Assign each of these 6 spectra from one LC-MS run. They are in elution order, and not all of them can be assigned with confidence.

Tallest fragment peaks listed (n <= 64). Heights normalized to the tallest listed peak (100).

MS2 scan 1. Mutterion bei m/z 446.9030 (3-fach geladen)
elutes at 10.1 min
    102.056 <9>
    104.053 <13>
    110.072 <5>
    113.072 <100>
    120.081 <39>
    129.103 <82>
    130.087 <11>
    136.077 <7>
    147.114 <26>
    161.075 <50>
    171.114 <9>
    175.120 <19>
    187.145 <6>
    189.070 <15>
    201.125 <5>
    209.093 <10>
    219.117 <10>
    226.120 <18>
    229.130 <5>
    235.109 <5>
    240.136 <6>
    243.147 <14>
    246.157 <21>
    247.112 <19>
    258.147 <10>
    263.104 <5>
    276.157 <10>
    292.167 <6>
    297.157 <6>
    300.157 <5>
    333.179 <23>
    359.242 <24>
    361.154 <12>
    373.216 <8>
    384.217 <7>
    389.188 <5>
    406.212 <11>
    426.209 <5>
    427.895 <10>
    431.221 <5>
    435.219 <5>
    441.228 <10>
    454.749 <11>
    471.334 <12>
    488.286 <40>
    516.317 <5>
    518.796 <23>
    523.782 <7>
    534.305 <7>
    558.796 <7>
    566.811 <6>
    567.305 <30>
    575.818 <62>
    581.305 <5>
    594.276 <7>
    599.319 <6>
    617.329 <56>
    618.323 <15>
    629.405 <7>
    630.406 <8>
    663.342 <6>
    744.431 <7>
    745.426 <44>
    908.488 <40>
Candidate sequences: no reliable match

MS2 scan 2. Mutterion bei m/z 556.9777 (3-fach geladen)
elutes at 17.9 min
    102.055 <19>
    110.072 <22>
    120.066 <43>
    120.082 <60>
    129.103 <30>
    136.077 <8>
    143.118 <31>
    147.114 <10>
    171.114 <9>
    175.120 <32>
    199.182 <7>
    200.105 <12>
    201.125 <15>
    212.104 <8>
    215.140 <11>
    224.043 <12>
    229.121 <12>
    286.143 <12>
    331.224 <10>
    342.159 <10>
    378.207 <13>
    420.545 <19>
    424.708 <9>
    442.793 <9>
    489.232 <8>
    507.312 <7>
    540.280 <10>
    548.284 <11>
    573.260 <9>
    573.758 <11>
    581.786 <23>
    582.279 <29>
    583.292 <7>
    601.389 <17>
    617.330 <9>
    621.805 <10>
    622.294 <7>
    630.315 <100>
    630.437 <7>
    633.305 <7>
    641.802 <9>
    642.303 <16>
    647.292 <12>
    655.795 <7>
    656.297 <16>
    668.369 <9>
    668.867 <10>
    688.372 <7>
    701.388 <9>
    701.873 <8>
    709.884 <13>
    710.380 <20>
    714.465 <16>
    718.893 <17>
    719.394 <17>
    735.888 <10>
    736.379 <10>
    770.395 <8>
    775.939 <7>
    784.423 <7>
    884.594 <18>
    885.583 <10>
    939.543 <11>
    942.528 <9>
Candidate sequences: no confident match

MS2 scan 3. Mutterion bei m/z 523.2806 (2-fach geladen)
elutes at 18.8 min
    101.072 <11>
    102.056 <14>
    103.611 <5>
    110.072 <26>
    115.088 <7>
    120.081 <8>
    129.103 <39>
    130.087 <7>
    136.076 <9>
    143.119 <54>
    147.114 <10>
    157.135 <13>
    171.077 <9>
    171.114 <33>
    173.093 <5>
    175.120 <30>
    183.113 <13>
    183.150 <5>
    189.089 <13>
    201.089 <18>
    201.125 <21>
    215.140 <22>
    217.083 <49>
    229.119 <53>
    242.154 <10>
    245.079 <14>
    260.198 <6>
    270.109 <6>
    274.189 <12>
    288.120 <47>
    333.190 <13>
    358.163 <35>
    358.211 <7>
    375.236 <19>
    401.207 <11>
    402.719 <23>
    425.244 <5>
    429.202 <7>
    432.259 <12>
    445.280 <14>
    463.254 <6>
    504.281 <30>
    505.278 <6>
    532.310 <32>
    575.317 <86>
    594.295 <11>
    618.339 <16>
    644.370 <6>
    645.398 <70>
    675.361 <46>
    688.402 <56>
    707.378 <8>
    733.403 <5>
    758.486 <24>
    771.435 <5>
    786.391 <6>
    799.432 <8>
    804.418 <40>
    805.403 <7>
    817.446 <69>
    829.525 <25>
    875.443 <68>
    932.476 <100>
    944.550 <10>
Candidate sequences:
- IDELAESIR	secure, 98%
Monoisotopic mass: 1044.5451 Da; Precursor mass error: +1.4 ppm; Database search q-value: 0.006; Protein match: Probable cell division protein WhiA (whiA, A0A8S0W1P9); Residues the ladder does not order: S7-I8
What each peak is:
m/z 932.476: y8
m/z 575.317: y5
m/z 817.446: y7
m/z 688.402: y6
m/z 229.119: b2
m/z 288.120: AES internal
m/z 358.163: b3
m/z 504.281: y4
m/z 175.120: y1
m/z 201.125: a2
m/z 375.236: y3
m/z 102.056: imm E
m/z 401.207: LAES internal
m/z 799.432: y7-18
m/z 358.211: y3-17
m/z 429.202: DELA internal
m/z 270.109: AES-18 internal
Probable co-eluting peptide: AVAEGWVSAR, 2+, precursor 523.28. Ions: b2 171.114, y3 333.190, y4 432.259, y5 618.339, y6 675.361, y8 875.443

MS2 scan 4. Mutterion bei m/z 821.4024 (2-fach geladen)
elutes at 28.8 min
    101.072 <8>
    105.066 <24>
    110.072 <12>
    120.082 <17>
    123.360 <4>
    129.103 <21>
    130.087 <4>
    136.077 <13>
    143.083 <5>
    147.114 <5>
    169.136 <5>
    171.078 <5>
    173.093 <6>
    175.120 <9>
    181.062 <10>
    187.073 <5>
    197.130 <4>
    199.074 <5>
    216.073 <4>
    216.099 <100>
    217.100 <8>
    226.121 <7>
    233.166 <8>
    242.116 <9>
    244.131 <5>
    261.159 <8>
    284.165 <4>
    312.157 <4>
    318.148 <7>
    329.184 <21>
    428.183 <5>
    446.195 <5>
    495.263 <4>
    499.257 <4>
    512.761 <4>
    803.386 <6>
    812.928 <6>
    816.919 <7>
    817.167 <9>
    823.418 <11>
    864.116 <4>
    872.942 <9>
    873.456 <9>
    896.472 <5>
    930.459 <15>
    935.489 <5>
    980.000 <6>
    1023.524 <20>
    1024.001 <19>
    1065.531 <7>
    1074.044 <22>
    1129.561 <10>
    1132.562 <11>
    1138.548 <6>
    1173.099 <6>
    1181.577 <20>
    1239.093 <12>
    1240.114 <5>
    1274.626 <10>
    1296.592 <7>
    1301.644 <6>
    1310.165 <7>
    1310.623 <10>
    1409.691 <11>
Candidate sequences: no peptide assigned

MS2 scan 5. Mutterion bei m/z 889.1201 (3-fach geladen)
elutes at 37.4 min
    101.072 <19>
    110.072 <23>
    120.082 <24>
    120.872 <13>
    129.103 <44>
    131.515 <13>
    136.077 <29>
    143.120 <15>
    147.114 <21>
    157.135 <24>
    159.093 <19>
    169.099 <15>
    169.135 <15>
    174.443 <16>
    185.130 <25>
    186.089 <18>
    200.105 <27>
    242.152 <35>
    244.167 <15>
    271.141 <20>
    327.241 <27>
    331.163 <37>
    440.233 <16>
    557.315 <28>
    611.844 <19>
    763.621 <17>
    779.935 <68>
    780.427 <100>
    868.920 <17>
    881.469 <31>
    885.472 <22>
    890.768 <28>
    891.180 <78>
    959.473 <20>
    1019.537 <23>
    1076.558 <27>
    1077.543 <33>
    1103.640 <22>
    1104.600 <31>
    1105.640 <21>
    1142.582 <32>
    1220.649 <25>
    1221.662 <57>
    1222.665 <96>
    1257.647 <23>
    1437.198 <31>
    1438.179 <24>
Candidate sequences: none found

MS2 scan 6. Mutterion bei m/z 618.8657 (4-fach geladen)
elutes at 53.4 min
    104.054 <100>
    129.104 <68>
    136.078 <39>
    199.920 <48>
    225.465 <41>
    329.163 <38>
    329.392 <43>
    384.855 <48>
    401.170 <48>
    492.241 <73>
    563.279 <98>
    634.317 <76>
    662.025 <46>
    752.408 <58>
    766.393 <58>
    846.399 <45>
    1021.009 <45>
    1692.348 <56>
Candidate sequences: no reliable match

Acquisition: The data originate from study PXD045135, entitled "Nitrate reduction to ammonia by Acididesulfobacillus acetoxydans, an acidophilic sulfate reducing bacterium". Origin (species): Acididesulfobacillus acetoxydans. Sample conditions: strain: DSM 29876; material: cells; medium: anoxic basal medium with glycerol and yeast extract; time: mid-exponential phase; treatment: nitrate as electron acceptor (20 mM nitrate). The enzyme used for digestion was trypsin. Note that the data were acquired on Orbitrap Exploris 480 with HCD fragmentation.